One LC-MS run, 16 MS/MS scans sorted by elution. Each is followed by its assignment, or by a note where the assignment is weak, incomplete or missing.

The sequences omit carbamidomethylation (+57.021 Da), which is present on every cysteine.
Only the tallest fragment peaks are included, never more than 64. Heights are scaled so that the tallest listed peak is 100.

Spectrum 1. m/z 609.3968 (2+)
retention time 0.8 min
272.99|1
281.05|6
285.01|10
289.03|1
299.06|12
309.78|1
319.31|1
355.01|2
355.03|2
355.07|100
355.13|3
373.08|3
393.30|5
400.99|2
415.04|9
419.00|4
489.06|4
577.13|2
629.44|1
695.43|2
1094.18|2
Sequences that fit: not identified

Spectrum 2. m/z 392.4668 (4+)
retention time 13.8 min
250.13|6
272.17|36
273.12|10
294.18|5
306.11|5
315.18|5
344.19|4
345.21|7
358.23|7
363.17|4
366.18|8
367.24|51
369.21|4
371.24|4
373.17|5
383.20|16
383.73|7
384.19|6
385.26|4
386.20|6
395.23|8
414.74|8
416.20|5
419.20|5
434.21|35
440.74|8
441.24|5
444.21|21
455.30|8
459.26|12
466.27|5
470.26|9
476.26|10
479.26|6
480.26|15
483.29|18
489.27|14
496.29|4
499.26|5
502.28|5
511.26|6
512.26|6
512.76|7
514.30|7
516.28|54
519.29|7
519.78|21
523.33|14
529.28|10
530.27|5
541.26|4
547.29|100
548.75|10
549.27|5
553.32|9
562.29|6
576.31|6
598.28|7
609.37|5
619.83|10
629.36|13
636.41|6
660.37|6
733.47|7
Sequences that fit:
1. SQLSLSADTHRPVR: low
Matched peaks:
371.24,y3
440.74,y7++
476.26,y8++
511.26,y9-NH3++
512.26,b5-NH3
519.78,y9++
576.31,y10++
619.83,y11++
Likely co-fragmented peptide: AKEDPLKTFK (3+, m/z 392.89): y2 294.18, y3 395.23, b4 444.21, y4 523.33, b5 541.26, y5 636.41

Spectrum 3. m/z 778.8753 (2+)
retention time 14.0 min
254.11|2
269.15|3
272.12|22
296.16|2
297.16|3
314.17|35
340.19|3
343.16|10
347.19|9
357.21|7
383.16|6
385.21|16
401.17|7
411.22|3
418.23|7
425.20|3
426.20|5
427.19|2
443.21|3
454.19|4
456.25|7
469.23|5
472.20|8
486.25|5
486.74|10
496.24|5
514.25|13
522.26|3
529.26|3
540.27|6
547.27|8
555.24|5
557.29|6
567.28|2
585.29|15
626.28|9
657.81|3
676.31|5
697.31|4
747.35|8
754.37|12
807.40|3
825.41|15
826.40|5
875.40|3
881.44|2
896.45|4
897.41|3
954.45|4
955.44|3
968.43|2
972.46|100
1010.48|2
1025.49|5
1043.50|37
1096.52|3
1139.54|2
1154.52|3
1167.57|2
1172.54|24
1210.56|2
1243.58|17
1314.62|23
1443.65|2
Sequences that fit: no reliable match

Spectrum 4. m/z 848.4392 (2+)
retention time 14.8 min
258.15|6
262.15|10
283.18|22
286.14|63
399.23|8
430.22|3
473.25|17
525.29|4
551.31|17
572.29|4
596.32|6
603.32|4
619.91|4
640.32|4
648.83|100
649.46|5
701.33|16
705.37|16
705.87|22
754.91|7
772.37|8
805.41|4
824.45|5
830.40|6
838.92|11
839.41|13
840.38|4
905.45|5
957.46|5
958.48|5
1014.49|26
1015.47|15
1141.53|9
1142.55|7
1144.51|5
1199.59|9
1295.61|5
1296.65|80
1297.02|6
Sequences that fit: not identified

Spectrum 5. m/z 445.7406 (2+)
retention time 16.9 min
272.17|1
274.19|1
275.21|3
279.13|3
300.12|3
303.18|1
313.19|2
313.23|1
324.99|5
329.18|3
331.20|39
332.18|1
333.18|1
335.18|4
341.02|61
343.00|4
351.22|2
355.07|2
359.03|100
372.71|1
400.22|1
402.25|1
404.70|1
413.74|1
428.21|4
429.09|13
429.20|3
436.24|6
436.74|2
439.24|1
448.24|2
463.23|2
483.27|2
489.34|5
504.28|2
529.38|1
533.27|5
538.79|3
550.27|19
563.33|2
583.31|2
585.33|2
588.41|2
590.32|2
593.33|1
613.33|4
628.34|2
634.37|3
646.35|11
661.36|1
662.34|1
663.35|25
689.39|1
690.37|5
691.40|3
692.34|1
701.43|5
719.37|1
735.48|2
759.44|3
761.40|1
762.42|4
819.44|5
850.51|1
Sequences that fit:
1. AGVLSQMGK: fairly high
Mods: none
Calculated mass: 889.4691 Da
Mass error: -2.8 ppm
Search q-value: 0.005
Protein's organism: Myxococcus xanthus
Matched peaks:
332.18,y6++
335.18,y3
372.71,y7-H2O++
436.74,parent-H2O++
463.23,y4
550.27,y5
663.35,y6
762.42,y7
819.44,y8

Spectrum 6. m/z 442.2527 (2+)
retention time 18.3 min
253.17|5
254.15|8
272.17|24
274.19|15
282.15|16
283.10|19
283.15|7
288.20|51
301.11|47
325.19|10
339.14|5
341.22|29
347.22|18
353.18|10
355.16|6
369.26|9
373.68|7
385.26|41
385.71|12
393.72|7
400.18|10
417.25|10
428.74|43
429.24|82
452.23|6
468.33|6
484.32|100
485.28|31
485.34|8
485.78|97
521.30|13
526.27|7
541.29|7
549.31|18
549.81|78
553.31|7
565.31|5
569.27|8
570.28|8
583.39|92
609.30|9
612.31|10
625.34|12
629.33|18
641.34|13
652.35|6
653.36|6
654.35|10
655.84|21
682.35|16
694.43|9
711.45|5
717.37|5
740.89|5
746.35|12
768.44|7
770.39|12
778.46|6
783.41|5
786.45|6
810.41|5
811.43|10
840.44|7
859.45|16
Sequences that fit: no peptide assigned

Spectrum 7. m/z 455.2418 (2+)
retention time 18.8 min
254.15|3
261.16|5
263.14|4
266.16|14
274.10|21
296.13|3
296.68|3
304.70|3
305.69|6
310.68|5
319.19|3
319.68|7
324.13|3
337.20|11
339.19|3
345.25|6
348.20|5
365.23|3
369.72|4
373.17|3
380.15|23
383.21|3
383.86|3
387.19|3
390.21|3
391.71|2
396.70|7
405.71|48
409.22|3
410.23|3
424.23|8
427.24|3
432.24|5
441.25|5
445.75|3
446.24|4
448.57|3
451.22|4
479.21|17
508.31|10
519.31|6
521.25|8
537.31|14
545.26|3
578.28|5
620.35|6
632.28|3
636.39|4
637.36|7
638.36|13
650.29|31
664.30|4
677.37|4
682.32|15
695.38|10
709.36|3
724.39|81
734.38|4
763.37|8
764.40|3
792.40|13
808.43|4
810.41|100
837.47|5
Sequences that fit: unassigned
Several fragments fit a peptide of similar m/z: ALSEYVVK (2+, m/z 454.76): y3 345.25, y4 508.31, y5 637.36, y6 724.39, y7 837.47

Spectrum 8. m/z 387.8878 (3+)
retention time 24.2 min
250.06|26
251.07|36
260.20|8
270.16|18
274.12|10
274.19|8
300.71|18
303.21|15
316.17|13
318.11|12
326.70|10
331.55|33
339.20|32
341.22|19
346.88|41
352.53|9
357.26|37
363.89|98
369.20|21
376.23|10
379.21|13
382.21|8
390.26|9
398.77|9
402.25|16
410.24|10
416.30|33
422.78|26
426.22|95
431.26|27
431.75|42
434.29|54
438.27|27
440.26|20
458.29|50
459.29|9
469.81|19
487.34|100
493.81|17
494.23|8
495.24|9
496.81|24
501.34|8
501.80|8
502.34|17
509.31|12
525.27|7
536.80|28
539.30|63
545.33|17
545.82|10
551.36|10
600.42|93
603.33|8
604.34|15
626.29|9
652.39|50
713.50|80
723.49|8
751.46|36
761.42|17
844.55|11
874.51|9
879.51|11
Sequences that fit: none found
Several fragments fit a peptide of similar m/z: APLQVLLGHGR (3+, m/z 387.57): y3 369.20, b4 410.24, y4 426.22, b5 509.31, y5 539.30, y6 652.39, y7 751.46, y8 879.51

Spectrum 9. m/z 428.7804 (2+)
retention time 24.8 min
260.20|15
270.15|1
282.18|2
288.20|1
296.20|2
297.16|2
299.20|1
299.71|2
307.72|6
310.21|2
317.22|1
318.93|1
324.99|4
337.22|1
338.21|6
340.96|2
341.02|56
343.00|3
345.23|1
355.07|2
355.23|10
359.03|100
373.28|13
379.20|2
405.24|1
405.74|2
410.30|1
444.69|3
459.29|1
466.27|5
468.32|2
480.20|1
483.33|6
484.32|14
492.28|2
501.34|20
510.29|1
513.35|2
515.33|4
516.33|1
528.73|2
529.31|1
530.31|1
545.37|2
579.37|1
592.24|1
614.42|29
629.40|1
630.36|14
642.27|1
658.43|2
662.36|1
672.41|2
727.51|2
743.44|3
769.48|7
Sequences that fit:
1. EIIQIIK: fairly high
Mods: none
Calculated mass: 855.5430 Da
Mass error: +3.8 ppm
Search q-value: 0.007
Protein's organism: Myxococcus xanthus
Matched peaks:
260.20,y2
299.20,y5-NH3++
307.72,y5++
338.21,b3-H2O
355.23,internal-IIQ
373.28,y3
466.27,b4-H2O
468.32,internal-IIQI
483.33,y4-H2O
484.32,y4-NH3
501.34,y4
614.42,y5
727.51,y6

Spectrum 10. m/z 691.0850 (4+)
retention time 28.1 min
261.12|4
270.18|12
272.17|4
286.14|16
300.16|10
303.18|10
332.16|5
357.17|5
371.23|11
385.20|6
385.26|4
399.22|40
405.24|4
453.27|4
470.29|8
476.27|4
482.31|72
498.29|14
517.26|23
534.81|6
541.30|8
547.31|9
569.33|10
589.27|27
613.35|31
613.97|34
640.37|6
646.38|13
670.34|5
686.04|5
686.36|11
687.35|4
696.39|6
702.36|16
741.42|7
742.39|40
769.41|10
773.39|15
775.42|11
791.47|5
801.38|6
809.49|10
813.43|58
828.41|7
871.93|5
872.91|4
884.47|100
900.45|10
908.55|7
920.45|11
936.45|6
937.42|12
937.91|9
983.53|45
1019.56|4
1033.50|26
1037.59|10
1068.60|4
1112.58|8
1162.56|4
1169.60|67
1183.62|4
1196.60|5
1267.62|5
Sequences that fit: none found
Several fragments fit a peptide of similar m/z: VLGEVAAEMPPLR (2+, m/z 691.37): b3 270.18, b4 399.22, y4 482.31, b5 498.29, b6 569.33, y5 613.35, b7 640.37, y6 742.39, b8 769.41, y7 813.43, y8 884.47, b9 900.45, y9 983.53, y10 1112.58, y11 1169.60

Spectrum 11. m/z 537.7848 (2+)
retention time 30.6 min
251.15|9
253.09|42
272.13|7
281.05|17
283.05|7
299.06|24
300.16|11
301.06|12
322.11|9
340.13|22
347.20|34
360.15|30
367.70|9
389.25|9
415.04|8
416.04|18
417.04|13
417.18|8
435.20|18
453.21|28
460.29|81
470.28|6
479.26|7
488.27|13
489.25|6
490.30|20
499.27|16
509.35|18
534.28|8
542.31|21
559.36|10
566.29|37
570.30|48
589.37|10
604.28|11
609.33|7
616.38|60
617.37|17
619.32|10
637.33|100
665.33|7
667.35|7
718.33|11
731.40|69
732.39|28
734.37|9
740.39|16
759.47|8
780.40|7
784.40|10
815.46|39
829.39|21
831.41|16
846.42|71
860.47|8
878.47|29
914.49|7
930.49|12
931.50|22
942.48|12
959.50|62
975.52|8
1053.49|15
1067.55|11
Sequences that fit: none found
Several fragments fit a peptide of similar m/z: DHSIIAPFDGVITAR (3+, m/z 537.95): b2 253.09, b3 340.13, y3 347.20, b4 453.21, y4 460.29, y5 559.36, b5 566.29, y6 616.38, b6 637.33, y7 731.40, y8 878.47, y9 975.52

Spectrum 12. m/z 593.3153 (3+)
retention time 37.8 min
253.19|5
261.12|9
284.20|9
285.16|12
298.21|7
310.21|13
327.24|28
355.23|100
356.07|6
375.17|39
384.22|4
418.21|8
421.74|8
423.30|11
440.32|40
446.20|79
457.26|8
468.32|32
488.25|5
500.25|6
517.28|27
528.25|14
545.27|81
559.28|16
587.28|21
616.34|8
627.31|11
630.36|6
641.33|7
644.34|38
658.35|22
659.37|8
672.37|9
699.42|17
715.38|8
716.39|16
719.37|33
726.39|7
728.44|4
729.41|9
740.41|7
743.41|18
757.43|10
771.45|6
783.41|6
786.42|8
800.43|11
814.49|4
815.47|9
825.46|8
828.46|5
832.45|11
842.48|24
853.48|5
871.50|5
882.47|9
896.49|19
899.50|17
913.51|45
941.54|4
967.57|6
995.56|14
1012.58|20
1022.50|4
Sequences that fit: unassigned
Several fragments fit a peptide of similar m/z: GIALLPYNAVVG (2+, m/z 593.85): b4 355.23, b5 468.32, y7 719.37, b7 728.44, y8 832.45, b8 842.48, b9 913.51, b10 1012.58

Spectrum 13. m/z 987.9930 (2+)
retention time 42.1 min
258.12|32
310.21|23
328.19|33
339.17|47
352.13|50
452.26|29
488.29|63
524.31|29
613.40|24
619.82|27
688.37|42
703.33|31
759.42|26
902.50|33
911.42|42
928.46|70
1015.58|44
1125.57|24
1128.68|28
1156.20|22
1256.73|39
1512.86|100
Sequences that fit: no confident match

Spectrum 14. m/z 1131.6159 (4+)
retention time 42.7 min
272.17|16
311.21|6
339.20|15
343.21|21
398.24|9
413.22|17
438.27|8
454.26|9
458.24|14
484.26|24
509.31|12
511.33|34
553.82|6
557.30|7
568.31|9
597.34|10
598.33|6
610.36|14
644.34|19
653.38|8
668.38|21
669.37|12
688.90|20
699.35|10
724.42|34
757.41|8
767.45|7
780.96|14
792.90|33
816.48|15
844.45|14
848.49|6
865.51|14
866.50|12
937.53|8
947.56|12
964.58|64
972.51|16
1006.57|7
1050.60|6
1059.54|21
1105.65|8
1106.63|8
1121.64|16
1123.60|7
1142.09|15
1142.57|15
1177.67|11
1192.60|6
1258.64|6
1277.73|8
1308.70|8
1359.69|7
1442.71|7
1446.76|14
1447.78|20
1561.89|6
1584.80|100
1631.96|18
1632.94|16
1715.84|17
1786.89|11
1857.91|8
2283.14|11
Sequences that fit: not identified

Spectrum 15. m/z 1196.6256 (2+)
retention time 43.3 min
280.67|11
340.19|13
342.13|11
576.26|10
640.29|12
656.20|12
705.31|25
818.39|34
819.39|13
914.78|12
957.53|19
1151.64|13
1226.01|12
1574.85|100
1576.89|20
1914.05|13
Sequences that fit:
1. TVYDPEIPVNIVELGLVYACK: low
Matched peaks:
340.19,internal-PEI
342.13,internal-DPE
576.26,b5
705.31,b6
818.39,b7
957.53,y17++
1574.85,y14
1914.05,y17

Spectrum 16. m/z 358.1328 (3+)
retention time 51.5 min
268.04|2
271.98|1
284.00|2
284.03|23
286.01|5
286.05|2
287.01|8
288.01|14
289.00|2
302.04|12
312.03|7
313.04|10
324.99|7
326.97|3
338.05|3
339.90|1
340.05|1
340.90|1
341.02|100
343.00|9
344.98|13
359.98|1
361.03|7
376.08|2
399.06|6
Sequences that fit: unidentified

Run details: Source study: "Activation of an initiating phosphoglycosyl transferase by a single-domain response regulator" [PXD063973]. Source species: Myxococcus xanthus DK 1622. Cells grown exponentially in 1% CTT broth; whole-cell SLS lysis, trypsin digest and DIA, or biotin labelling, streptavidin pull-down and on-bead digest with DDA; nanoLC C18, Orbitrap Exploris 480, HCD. Sample conditions: strain: DK1622 background; material: cells. Proteolysis: trypsin. Setup: Orbitrap Exploris 480, HCD.